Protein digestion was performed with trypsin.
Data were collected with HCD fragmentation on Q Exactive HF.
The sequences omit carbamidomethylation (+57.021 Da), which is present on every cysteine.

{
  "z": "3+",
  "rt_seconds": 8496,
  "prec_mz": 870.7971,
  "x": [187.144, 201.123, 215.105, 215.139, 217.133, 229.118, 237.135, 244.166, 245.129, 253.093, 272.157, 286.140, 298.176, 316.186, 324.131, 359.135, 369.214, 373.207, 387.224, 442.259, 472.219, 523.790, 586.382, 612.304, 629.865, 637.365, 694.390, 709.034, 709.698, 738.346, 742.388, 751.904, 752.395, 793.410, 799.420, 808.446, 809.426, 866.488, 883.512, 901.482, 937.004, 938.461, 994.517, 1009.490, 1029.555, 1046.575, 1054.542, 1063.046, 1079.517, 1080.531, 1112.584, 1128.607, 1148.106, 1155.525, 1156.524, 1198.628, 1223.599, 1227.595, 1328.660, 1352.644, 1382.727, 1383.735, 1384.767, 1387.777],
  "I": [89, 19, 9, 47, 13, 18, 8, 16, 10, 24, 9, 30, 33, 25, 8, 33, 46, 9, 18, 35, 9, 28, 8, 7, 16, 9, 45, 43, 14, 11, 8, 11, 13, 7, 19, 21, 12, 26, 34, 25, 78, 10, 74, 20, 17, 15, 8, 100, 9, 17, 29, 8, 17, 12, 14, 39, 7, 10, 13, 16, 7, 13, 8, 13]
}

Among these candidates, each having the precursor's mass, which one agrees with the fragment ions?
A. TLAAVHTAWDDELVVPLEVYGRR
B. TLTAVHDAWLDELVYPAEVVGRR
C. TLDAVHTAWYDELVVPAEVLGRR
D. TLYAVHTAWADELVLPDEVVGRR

Option B. A count of matched b and y ions gives 3 for A, 24 for B, 6 for C and 3 for D.

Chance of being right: 99%
Peak annotations: 187.144 a2, 201.123 internal LD-CO, 215.139 b2, 229.118 internal LD, 237.135 internal VH, 253.093 internal HD, 298.176 b3-H2O, 316.186 b3, 324.131 internal HDA, 369.214 b4-H2O, 387.224 b4, 442.259 y8 2+, 523.790 y9 2+, 586.382 y5, 612.304 b11 2+, 629.865 y11 2+, 694.390 y12 2+, 751.904 y13 2+, 799.420 y21 3+, 808.446 y14 2+, 809.426 b8, 866.488 y8-NH3, 883.512 y8, 901.482 y15 2+, 937.004 y16 2+, 994.517 y17 2+, 1029.555 y9-NH3, 1046.575 y9, 1054.542 y18-NH3 2+, 1063.046 y18 2+, 1112.584 y19 2+, 1128.607 y10-NH3, 1148.106 y20 2+, 1198.628 y21 2+, 1223.599 b11, 1352.644 b12, 1387.777 y12